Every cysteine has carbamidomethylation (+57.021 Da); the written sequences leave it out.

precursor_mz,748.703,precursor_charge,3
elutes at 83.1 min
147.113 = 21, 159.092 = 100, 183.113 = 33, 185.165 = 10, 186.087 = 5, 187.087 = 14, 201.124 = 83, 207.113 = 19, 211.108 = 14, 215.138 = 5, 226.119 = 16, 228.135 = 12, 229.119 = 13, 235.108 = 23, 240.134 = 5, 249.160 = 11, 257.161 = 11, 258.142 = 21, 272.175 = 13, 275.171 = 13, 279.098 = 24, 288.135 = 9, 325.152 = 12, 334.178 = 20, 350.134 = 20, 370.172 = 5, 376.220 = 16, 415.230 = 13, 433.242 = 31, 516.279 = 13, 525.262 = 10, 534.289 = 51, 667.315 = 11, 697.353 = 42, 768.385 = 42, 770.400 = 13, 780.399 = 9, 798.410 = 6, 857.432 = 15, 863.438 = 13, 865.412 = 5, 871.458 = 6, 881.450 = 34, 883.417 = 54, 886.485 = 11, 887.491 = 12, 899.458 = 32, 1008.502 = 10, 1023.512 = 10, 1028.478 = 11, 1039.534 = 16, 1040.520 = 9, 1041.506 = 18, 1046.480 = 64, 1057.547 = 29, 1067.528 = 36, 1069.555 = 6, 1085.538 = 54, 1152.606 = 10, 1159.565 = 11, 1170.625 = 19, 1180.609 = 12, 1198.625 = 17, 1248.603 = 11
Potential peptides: {"EVNADRITWIYDAYTGTQK": 0.99}
Modifications: none | Chemical formula: C100H150N26O33 | Theoretical neutral mass: 2243.0859 Da | Intensity explained: 77% | Source protein: protein-glutamine gamma-glutamyltransferase (TGM3, F6YMM5) | Residues: 393-411 | Termini: one end was not made by the enzyme
Peaks accounted for:
147.11,y1
159.09,imm. W
186.09,int(NA)
201.12,a2
207.11,int(AY-28)
211.11,b2-18
215.14,int(IT)
229.12,b2
235.11,int(AY)
257.16,y2-18
258.14,y2-17
275.17,y2
279.10,int(YD)
288.14,int(TW)
325.15,b3-18
350.13,int(YDA)
376.22,y3
415.23,y4-18
433.24,y4
516.28,y5-18
534.29,y5
667.32,b6-18
697.35,y6
768.39,y7
780.40,y13(2+)
798.41,b7
865.41,y8-18
881.45,b8-18
883.42,y8
899.46,b8
1008.50,y17(2+)
1028.48,y9-18
1046.48,y9
1057.55,a9
1067.53,b9-18
1085.54,b9
1159.57,y10
1170.63,a10
1180.61,b10-18
1198.63,b10

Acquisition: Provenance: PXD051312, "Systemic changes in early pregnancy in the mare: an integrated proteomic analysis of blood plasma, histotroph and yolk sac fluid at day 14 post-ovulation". Organism: Equus caballus. For digestion, trypsin was used. Peptides were fragmented with HCD.